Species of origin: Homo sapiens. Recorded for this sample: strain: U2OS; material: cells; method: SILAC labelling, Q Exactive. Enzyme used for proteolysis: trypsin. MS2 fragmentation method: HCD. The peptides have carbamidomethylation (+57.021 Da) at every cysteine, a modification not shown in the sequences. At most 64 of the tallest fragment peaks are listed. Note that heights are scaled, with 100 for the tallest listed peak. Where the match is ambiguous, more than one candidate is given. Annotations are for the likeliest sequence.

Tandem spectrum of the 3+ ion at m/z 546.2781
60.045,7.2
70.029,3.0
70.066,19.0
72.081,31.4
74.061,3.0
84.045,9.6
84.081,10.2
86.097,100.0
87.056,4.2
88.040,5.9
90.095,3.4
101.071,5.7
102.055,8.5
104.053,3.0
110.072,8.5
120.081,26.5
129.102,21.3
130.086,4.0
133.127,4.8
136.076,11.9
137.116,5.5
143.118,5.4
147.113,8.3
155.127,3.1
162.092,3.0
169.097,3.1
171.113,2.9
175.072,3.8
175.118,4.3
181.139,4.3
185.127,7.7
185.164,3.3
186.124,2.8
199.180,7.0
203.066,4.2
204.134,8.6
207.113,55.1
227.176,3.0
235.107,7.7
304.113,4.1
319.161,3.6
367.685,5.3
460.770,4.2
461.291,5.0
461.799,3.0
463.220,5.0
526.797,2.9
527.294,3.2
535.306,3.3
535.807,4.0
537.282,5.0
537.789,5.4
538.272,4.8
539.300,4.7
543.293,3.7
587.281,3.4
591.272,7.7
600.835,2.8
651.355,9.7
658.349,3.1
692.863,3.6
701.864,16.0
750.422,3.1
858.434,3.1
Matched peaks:
| m/z | ion |
|---|---|
| 147.113 | y1 +K |
| 74.061 | y1(2+) |
| 204.134 | y2 +G |
| 319.161 | y3 +D |
| 858.434 | y7 |
| 600.835 | y10(2+) +TLK |
| 658.349 | y11(2+) +D |
| 701.864 | y12(2+) +S |
| 235.107 | b2 +SF |
| 129.102 | y1-H2O |
| 130.086 | y1-NH3 |
| 186.124 | y2-H2O |
| 692.863 | y12-H2O(2+) |
| 587.281 | b10-NH3(2+) |
| 60.045 | a1 |
| 207.113 | a2 |
| 175.072 | internal SD-CO |
| 203.066 | internal SD |
| 304.113 | internal SDT |
| 84.081 | imm(K-NH3) |
| 86.097 | imm(L/I) |
| 88.040 | imm(D) |
| 120.081 | imm(F) |
| 136.076 | imm(Y) |
Candidate: SFSDTLKTYFKDGK, almost certain
Modifications: none; Calculated monoisotopic mass: 1635.8144 Da; Precursor mass error: -1.2 ppm; Cleavages seen: 7 of 13; From protein: Programmed cell death protein 10 (PDCD10, Q9BUL8); Organism: Homo sapiens